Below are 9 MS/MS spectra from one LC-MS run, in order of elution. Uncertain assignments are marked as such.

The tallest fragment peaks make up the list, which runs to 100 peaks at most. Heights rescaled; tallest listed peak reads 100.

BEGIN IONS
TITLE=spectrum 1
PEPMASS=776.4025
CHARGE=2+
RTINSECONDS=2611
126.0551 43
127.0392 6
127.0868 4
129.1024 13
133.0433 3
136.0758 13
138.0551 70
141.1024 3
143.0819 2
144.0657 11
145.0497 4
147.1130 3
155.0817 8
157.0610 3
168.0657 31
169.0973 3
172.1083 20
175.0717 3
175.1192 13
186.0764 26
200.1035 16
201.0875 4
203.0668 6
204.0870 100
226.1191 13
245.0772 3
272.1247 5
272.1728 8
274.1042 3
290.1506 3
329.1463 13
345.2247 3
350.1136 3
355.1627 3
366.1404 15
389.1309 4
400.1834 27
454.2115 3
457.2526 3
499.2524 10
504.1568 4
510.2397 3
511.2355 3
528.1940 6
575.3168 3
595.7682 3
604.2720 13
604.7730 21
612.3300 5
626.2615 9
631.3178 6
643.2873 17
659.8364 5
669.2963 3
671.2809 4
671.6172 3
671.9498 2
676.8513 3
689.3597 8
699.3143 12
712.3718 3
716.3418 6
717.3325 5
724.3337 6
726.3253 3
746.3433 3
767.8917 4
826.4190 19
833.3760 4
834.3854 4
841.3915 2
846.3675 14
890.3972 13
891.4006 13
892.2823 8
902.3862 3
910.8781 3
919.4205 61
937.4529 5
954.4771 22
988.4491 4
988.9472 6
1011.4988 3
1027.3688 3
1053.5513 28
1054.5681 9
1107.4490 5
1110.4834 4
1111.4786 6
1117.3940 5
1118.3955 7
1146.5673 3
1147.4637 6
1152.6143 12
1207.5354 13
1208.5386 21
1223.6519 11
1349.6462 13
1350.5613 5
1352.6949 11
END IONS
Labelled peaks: a2 172.11, y1 175.12, b2 200.10, int. AEA 272.12, b3 329.15, y3 345.22, b4 400.18, b5 499.25, y5 575.32, y11^2 612.33, y12^2 676.85, y6 689.36, y13^2 712.37, p-NH3^2 767.89, y7 826.42, y8-NH3 937.45, y8 954.48, y9 1053.55, y10 1152.61, y11 1223.65, y12 1352.69
Top candidate: [+57.0215]-AAEAVVQHNTEAVR
Estimated probability: 0.80
Runners-up: something else, probability 0.20

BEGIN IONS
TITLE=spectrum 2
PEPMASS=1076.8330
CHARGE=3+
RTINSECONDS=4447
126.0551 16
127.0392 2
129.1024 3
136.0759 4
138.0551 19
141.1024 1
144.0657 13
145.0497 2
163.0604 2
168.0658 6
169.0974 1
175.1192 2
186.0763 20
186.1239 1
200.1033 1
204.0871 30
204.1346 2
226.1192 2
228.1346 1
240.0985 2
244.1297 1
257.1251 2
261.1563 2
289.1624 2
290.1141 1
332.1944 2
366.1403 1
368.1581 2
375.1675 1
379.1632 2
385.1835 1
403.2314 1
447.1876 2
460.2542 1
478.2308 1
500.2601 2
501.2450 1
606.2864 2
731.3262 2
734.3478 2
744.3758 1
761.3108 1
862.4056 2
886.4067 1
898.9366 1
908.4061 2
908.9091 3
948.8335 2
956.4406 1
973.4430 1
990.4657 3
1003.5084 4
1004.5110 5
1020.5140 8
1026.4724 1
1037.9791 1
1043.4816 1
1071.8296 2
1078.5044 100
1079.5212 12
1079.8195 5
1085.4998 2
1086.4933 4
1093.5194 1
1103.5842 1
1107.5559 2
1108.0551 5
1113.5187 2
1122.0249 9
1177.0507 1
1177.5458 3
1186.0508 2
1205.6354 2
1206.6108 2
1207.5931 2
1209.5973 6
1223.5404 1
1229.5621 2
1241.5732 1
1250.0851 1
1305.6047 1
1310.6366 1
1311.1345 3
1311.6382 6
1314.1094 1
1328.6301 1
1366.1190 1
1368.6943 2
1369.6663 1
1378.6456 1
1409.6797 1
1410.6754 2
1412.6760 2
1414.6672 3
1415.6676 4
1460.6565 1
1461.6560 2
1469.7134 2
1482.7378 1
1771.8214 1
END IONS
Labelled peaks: immonium Y 136.08, y1 175.12, y2 289.16, y4 500.26, b6 744.38, y10 1085.50, b10 1113.52, b13 1414.67, b13+i 1415.67, b29-H2O^2 1461.66
Top candidate: RPPYTQ[+0.9840]PGSQDVSPGGGSPYNPESGSQPNNR
Estimated probability: 0.20
Runners-up: RPPYTQPGSQDVSPGGGSPYNPESGSQPN[+0.9840]NR, probability 0.10; RPPYTQPGSQDVSPGGGSPYN[+0.9840]PESGSQPNNR, probability 0.10; something else, probability 0.60
Same sequence; the site is what is uncertain.

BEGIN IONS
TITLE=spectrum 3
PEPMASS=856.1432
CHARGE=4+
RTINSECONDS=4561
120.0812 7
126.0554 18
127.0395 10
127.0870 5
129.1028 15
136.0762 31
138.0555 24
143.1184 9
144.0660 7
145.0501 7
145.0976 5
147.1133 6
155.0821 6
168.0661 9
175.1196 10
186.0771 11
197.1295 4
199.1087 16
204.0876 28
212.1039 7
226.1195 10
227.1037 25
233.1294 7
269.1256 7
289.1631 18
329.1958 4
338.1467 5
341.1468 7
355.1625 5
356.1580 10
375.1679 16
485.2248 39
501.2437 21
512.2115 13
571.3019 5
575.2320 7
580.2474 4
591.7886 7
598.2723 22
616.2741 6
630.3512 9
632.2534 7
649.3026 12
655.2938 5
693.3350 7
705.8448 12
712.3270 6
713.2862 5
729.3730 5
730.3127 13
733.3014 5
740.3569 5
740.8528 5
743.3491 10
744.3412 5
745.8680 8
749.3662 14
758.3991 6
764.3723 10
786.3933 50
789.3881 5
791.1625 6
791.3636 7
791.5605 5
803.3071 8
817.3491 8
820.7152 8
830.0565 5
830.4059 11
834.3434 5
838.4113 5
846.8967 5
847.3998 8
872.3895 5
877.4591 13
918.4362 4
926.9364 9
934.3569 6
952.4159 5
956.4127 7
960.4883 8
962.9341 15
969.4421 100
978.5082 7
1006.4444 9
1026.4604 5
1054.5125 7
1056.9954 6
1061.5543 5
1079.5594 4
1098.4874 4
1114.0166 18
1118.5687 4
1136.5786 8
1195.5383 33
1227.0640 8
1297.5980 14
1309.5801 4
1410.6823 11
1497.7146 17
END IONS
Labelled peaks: -
Top candidate: none found

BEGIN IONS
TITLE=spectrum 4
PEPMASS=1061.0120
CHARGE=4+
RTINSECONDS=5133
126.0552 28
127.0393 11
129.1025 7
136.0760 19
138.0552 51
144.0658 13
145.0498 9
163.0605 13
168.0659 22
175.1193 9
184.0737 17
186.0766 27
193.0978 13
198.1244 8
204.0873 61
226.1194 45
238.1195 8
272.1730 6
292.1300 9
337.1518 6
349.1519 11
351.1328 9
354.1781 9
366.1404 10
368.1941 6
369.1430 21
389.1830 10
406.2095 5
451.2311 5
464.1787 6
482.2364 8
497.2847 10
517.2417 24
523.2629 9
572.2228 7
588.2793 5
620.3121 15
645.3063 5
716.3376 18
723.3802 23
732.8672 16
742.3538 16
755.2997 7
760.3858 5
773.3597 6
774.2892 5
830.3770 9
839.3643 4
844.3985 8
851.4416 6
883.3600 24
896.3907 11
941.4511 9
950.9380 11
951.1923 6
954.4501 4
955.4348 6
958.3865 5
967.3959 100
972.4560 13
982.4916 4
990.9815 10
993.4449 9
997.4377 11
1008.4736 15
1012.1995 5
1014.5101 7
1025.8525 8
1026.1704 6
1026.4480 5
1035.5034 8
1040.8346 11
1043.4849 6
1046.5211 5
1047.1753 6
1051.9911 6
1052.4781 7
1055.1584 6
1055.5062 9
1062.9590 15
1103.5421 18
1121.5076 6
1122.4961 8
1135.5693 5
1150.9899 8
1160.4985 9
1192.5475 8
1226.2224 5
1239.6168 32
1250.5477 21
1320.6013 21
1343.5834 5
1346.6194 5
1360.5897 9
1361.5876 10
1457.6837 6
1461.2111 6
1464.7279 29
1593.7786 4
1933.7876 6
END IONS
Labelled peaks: -
Top candidate: no reliable match

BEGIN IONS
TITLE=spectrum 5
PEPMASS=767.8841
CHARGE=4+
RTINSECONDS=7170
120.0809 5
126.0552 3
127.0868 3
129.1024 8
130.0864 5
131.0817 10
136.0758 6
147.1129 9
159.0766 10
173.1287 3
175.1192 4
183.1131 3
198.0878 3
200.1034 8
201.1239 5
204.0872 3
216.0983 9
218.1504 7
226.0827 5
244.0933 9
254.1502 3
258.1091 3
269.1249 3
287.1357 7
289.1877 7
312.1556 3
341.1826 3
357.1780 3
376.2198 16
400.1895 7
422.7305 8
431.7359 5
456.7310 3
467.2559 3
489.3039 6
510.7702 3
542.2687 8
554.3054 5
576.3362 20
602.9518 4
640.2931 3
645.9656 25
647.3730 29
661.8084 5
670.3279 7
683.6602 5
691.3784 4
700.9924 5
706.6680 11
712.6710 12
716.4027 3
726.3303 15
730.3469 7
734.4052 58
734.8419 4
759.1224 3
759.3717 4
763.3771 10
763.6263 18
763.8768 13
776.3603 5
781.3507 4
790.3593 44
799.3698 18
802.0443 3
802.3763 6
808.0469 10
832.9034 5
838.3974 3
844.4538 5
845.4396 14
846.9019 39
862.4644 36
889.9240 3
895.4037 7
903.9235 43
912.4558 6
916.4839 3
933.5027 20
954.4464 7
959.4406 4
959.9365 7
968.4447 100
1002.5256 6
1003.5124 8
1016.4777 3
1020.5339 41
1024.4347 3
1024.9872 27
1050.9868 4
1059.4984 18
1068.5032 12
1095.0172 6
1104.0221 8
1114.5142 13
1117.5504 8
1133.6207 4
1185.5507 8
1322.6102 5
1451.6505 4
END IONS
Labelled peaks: y1-H2O 129.10, y1-NH3 130.09, int. SA-CO 131.08, y1 147.11, int. SA 159.08, int. QS-H2O 198.09, int. QA 200.10, y2-NH3 201.12, int. QS 216.10, y2 218.15, int. NE-H2O 226.08, int. NE 244.09, int. EQ 258.11, int. SAQ-H2O 269.12, int. SAQ 287.14, y3 289.19, int. LNE 357.18, y4 376.22, b6^2 400.19, y9-H2O^2 422.73, y9^2 431.74, b7^2 456.73, y10^2 467.26, y5 489.30, y11^2 510.77, b4 542.27, y6 576.34, b15^3 602.95, b16^3 645.97, y7 647.37, b11^2 661.81, b5 670.33, b17^3 683.66, b18^3 712.67, b12^2 726.33, y8 734.41, p-H2O^4 763.38, p-NH3^4 763.63, p-NH3^4+i 763.88, b13^2 790.36, b6 799.37, b21^3 808.05, y9-H2O 844.45, y9-NH3 845.44, b14^2 846.90, y9 862.46, b15-NH3^2 895.40, b15^2 903.92, b7 912.46, y10 933.50, b16-H2O^2 959.44, b16-NH3^2 959.94, b16^2 968.44, y11-H2O 1002.53, y11-NH3 1003.51, b17-NH3^2 1016.48, y11 1020.53, b17^2 1024.99, b18-H2O^2 1059.50, b18^2 1068.50, b19-H2O^2 1095.02, b19^2 1104.02, b9 1114.51, y12 1133.62, b10 1185.55, b11 1322.61, b12 1451.65
Top candidate: [+57.0215]-RQAEQELSDAHEQLNELSAQSASLSAAK
Estimated probability: 0.45
Runners-up: RQAE[+57.0215]QELSDAHEQLNELSAQSASLSAAK, probability 0.10; something else, probability 0.45
Same sequence; the site is what is uncertain.

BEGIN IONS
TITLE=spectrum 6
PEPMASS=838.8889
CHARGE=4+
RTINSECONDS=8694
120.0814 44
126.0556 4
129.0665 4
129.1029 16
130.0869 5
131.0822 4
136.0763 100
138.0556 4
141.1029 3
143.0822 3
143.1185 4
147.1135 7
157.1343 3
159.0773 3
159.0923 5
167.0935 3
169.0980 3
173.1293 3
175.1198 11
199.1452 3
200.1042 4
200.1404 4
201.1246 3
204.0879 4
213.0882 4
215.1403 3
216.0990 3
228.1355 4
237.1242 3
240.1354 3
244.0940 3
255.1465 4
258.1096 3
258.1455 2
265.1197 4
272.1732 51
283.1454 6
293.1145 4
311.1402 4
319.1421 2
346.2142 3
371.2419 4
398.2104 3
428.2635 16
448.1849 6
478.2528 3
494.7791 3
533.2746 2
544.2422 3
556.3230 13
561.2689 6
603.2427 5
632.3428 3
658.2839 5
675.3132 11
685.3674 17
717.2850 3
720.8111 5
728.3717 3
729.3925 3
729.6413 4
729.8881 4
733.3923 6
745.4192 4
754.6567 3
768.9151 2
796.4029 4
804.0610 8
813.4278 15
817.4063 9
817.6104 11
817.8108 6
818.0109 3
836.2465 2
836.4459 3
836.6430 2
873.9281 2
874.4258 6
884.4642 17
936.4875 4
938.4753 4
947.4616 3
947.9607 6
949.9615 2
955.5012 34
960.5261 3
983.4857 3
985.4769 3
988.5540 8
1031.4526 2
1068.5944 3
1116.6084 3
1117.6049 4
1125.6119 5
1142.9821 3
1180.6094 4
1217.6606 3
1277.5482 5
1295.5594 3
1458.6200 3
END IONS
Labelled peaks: immonium F 120.08, immonium Y 136.08, int. AA 143.08, y1 175.12, int. AQ 200.10, int. IN-CO 200.14, int. PD 213.09, int. TN 216.10, int. IN 228.14, int. YT-CO 237.12, int. NE 244.09, y2-NH3 255.15, int. QE 258.11, int. YT 265.12, y2 272.17, int. YF-CO 283.15, int. YE 293.11, int. YF 311.14, b3 319.14, y3 371.24, y7-H2O^2 398.21, y4 428.26, b4 448.18, y9^2 478.25, a5 533.27, b5-NH3 544.24, y5 556.32, b5 561.27, b6-NH3 658.28, b6 675.31, y6 685.37, y14^2 728.37, y7-NH3 796.40, y7 813.43, y16^2 874.43, y8 884.46, y9-NH3 938.48, y17^2 947.96, y9 955.50, b10 1031.45, y10 1068.59, y11 1125.61, b12-H2O 1277.55, b12 1295.56, b13 1458.62
Top candidate: FGNEINPDGSYTYFYETNN[+0.9840]GIAAQEQGVPR
Estimated probability: 0.65
Runners-up: FGNEINPDGSYTYFYETN[+0.9840]NGIAAQEQGVPR, probability 0.15; FGNEINPDGSYTYFYETNNGIAAQEQGVPR as its M+1 isotope, probability 0.10

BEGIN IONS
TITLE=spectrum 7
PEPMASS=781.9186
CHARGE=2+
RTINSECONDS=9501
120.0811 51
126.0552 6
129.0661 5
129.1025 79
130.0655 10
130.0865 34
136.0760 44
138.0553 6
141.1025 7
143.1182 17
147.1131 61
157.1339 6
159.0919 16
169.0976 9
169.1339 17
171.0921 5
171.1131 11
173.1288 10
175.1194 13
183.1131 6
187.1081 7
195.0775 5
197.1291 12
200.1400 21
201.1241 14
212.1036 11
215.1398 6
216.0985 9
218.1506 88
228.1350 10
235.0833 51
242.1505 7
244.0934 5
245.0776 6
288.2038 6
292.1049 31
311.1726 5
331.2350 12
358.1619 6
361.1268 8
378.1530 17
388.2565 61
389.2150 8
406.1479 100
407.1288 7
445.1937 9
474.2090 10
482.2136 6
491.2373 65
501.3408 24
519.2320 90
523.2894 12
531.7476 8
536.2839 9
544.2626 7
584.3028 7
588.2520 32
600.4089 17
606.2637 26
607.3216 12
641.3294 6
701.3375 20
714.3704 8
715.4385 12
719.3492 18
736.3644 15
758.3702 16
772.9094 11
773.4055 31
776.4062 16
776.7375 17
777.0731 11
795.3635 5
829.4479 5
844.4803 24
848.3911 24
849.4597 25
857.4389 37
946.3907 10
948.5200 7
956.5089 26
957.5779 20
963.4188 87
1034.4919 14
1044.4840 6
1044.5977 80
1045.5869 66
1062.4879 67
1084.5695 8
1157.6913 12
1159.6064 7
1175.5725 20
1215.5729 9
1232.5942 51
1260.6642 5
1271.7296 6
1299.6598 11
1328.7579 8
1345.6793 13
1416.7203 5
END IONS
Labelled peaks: y1-H2O 129.10, y1-NH3 130.09, int. IG-CO 143.12, y1 147.11, int. IG 171.11, y2-H2O 200.14, y2-NH3 201.12, y2 218.15, int. NI 228.14, b2 235.08, int. GIA 242.15, int. ED 245.08, b3 292.10, y3 331.24, int. LED 358.16, a4 378.15, y4 388.26, b4 406.15, int. SLED 445.19, b9^2 482.21, a5 491.24, y5 501.34, b5 519.23, b10^2 531.75, b6-H2O 588.25, y6 600.41, b6 606.26, b7-H2O 701.34, y7 715.44, b7 719.35, p-H2O^2 772.91, p-NH3^2 773.41, y8 844.48, b8 848.39, b9-NH3 946.39, b9 963.42, a10 1034.49, b10-H2O 1044.48, y10 1044.60, b10 1062.49, y11 1157.69, b11 1175.57, b12-NH3 1215.57, b12 1232.59, y12 1271.73, y13 1328.76, b13 1345.68, b14 1416.72
Top candidate: HN[-17.0265]GNISLEDVIGIAK
Estimated probability: 0.75
Runners-up: something else, probability 0.25

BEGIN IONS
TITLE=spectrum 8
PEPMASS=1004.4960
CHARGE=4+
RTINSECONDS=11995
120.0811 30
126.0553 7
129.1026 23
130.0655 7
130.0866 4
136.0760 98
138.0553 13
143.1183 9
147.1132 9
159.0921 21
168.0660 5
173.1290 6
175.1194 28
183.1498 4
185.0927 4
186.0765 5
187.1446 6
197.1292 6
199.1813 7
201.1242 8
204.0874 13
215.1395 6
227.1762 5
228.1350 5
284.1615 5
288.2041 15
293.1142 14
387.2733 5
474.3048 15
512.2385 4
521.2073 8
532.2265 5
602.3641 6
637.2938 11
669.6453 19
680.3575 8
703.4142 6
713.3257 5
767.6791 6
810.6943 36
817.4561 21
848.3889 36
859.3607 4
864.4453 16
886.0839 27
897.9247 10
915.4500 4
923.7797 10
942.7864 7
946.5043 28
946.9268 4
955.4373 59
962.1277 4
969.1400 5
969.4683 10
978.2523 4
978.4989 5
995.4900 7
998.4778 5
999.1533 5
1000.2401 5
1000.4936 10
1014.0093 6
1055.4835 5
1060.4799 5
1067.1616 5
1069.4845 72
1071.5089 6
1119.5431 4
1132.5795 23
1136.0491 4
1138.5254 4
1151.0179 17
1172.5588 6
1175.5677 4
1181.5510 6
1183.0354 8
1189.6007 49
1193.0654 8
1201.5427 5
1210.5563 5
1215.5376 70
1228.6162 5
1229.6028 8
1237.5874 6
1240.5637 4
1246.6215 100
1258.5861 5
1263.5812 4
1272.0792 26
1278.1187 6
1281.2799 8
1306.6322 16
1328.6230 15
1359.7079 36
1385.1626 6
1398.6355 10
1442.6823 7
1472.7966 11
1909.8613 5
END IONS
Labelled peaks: immonium Y 136.08, immonium W 159.09, int. SL-CO 173.13, y1 175.12, int. LT-CO 187.14, int. LT-H2O 197.13, int. II-CO 199.18, int. SL 201.12, int. LT 215.14, int. II 227.18, int. IGG 228.14, y2 288.20, int. YE 293.11, y3 387.27, y4 474.30, int. PAEVD 512.24, int. PMYE 521.21, y5 602.36, b17^3 637.29, b18^3 669.65, y12^2 680.36, y6 703.41, b19^3 713.33, b20^3 767.68, b21^3 810.69, y7 817.46, b15^2 848.39, b7 859.36, b23^3 886.08, b16^2 897.92, b24^3 923.78, b25^3 942.79, y8 946.50, b17-NH3^2 946.93, b17^2 955.44, p-NH3^4 1000.24, p-NH3^4+i 1000.49, b19-H2O^2 1060.48, b19^2 1069.48, y9 1132.58, b30^3 1138.53, b20^2 1151.02, y10 1189.60, b21^2 1215.54, y11-H2O 1228.62, y11-NH3 1229.60, y11 1246.62, b22^2 1272.08, b23^2 1328.62, y12 1359.71, b24^2 1385.16, b12 1398.64, y13 1472.80, b17 1909.86
Top candidate: GPH[+57.0215]NC[+57.0215]HVSLTTHPAEVDPMYEIIIGGWENTQSVIR
Estimated probability: 0.30
Runners-up: GPHNC[+57.0215]H[+57.0215]VSLTTHPAEVDPMYEIIIGGWENTQSVIR, probability 0.25; something else, probability 0.45
Same sequence; the site is what is uncertain.

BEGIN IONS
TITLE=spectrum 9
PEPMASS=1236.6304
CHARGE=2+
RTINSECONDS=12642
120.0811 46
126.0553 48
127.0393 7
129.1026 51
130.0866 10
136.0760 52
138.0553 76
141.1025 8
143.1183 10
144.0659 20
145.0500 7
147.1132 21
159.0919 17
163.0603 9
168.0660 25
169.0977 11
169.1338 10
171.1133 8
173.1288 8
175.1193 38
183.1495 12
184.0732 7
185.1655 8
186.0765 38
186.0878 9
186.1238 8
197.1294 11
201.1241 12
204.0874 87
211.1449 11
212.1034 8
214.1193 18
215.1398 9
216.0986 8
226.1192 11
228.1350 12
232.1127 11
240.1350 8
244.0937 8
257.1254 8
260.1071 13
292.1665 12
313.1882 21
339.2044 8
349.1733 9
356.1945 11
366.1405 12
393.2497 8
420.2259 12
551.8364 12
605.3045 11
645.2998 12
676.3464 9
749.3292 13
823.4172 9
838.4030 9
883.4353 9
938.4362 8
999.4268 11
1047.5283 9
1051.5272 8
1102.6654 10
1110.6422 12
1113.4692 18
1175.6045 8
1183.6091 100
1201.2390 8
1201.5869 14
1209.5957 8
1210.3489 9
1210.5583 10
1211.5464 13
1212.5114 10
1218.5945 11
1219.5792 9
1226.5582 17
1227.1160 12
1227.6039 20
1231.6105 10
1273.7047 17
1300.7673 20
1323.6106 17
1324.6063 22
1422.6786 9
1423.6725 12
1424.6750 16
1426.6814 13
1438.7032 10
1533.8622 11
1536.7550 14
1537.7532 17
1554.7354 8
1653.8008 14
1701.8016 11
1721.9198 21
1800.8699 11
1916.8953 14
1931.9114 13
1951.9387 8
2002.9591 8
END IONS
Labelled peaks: immonium F 120.08, y1-H2O 129.10, y1-NH3 130.09, y1 147.11, b3 186.09, b5 356.19, y5 605.30, y6 676.35, y7 823.42, y8 938.44, y9 1051.53, p-H2O^2 1227.12, p-NH3^2 1227.60, y15 1653.80, y16 1800.87, y17 1931.91, y18 2002.96
Top candidate: GAGVALAMFN[+0.9840]TDASIIDFAHSSFK as its M+1 isotope
Estimated probability: 0.55
Runners-up: GAGVALAMFNTDASIIDFAHSSFK as its M+2 isotope, probability 0.20; something else, probability 0.25
The extra dalton could be deamidation or an isotope peak.

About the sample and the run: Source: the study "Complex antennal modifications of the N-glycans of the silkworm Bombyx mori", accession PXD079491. This sample is of Bombyx mori origin. Conditions of this sample: extract: HILIC glycopeptide enrichment, trypsin in-solution digest. Digestion enzyme: trypsin. MS2 spectra: HCD, acquired on Q Exactive HF.